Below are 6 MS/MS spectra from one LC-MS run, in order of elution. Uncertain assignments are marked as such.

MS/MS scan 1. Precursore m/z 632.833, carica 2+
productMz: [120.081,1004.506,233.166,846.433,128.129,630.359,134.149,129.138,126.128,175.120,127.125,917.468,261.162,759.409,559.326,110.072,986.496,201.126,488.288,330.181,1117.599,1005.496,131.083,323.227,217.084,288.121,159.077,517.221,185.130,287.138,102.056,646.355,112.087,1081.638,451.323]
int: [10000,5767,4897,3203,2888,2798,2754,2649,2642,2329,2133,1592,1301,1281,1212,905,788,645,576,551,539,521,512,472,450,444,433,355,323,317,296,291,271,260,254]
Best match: FLSASEAAALER, 99%
Explained intensity: 72%
Source protein: YjeF N-terminal domain-containing protein 3 (Yjefn3, F6W8I0)
Taxon: Mus musculus
Annotation:
- 175.120: y(1)
- 488.288: y(4)
- 559.326: y(5)
- 630.359: y(6)
- 759.409: y(7)
- 846.433: y(8)
- 917.468: y(9)
- 1004.506: y(10)
- 1117.599: y(11)
- 261.162: b(2)
- 287.138: y(2)-NH3
- 986.496: y(10)-H2O
- 330.181: b(3)-H2O
- 233.166: a(2)
- 131.083: int(SA-CO)
- 159.077: int(SA)
- 185.130: int(AL)
- 201.126: int(LS)
- 217.084: int(SE)
- 288.121: int(ASE)
- 102.056: Imm-E
- 112.087: Imm-R-NH3
- 120.081: Imm-F

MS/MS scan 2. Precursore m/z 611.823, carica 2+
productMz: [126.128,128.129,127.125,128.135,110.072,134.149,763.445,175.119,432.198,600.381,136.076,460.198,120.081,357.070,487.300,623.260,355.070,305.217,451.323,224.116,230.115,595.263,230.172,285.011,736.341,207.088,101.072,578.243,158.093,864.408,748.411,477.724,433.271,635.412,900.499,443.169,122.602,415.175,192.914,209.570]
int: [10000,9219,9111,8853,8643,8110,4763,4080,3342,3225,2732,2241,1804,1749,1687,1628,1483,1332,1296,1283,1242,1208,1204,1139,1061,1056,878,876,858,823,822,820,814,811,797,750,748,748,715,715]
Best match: Q[-17.0265]PNHYLQALR, 60%; else QPN[-17.0265]HYLQALR, 15%
Annotation, taking the likeliest candidate:
- 175.119: y(1)
- 487.300: y(4)
- 600.381: y(5)
- 763.445: y(6)
- 900.499: y(7)
- 460.198: b(4)
- 623.260: b(5)
- 736.341: b(6)
- 864.408: b(7)
- 158.093: y(1)-NH3
- 443.169: b(4)-NH3
- 432.198: a(4)
- 595.263: a(5)
- 415.175: int(NHY)
- 101.072: Imm-Q
- 110.072: Imm-H
- 136.076: Imm-Y

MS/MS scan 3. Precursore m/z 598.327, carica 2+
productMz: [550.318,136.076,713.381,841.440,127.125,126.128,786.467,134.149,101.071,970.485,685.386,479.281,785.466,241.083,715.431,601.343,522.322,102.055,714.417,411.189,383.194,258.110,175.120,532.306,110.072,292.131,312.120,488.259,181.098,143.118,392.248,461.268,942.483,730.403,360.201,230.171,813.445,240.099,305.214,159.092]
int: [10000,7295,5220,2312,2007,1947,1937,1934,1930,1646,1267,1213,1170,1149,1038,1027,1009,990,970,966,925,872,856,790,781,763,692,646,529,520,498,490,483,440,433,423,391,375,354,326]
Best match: unknown

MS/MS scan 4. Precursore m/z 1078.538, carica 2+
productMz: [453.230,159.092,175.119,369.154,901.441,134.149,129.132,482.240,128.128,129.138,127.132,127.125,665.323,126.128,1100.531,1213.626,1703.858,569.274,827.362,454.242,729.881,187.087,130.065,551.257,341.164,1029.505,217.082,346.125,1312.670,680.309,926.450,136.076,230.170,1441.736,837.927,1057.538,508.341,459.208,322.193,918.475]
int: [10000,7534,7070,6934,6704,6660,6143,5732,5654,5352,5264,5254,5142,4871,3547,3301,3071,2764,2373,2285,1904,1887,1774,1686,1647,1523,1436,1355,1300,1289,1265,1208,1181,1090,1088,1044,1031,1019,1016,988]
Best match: unassigned

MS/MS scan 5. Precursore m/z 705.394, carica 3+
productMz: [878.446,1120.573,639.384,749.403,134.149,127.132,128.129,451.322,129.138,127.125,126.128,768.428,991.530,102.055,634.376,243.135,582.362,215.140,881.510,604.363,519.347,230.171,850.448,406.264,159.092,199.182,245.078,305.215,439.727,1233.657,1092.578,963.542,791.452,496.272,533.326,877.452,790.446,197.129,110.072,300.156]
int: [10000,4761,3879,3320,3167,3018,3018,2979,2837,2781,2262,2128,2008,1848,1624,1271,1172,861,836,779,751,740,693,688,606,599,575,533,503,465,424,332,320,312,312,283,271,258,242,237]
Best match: TIHFIFKSIFEDVFNVR as its M+2 isotope, 35%; else LTAPQKELSQVKVIDMTGR, 10%
Annotation, taking the likeliest candidate:
- 634.376: y(5)
- 749.403: y(6)
- 878.446: y(7)
- 439.727: y(7) 2+
- 215.140: b(2)
- 197.129: b(2)-H2O
- 102.055: Imm-E
- 110.072: Imm-H

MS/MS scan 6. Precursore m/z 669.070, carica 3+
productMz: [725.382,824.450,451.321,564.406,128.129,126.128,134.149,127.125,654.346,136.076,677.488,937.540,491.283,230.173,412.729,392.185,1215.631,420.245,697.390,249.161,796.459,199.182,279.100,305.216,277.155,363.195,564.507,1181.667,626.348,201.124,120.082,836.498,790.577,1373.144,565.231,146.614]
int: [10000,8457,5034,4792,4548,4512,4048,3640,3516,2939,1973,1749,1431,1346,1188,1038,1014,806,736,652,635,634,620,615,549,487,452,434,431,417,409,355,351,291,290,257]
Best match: not identified

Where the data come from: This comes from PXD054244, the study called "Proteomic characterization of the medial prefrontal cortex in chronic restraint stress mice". Sampled organism(s): Mus musculus. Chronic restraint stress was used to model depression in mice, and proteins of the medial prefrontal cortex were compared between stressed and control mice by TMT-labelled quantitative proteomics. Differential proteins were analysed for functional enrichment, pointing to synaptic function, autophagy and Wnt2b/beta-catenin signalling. Sample conditions: material: medial prefrontal cortex. The proteins had been digested by trypsin. Acquisition instrument: Orbitrap Fusion Lumos.